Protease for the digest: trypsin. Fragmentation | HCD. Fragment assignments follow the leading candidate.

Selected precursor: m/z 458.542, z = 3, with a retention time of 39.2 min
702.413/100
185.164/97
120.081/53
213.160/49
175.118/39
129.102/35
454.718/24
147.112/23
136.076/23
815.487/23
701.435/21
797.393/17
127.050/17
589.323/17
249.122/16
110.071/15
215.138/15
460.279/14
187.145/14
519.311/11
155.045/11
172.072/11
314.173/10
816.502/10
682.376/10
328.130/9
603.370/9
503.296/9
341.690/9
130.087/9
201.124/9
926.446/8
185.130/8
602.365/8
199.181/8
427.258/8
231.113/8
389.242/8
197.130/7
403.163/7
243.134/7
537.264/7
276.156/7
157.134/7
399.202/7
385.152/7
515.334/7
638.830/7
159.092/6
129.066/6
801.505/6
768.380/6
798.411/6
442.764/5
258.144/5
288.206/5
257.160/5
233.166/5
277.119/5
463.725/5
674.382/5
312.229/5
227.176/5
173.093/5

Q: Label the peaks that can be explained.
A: 120.081 -> imm F, 136.076 -> imm Y, 155.045 -> b2-NH3, 172.072 -> b2, 175.118 -> y1, 341.690 -> y5^2+, 399.202 -> y6^2+, 454.718 -> y7-H2O^2+, 463.725 -> y7^2+, 519.311 -> y4, 537.264 -> y8^2+, 682.376 -> y5, 797.393 -> y6, 926.446 -> y7

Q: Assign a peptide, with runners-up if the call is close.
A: GNEFEDYCLKR (prob. 0.99)